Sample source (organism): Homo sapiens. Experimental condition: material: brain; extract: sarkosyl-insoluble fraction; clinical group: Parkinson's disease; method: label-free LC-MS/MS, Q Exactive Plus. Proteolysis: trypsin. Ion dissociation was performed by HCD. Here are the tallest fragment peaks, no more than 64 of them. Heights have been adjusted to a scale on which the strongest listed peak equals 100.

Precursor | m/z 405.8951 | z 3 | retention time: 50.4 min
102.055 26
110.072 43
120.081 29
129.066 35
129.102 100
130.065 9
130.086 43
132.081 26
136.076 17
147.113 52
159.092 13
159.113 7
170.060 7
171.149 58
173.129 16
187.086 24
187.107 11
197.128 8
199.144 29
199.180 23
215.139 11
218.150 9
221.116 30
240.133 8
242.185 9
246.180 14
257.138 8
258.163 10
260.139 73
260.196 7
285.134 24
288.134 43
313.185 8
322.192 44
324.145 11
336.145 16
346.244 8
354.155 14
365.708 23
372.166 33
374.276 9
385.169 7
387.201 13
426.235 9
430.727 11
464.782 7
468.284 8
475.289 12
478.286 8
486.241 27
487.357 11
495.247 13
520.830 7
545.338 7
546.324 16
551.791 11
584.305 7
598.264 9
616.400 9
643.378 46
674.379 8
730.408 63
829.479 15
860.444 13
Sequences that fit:
* TWVVSPAEKAK - 99%
Modifications: none
Share of listed intensity explained: 48%
Source protein: Epidermal growth factor receptor substrate 15 (EPS15, P42566)
Protein's organism: Homo sapiens
Order taken from the database: T1-W2
Fragment ions: y1 at 147.11; y2 at 218.15; y3 at 346.24; y4 at 475.29; y5 at 546.32; y6 at 643.38; y6(2+) at 322.19; y7 at 730.41; y7(2+) at 365.71; y8 at 829.48; y9(2+) at 464.78; b2 at 288.13; b3 at 387.20; y1-18 at 129.10; y1-17 at 130.09; y6-18(2+) at 313.19; a2 at 260.14; internal SPAE at 385.17; internal PAEK at 426.24; imm. E at 102.06; imm. W at 159.09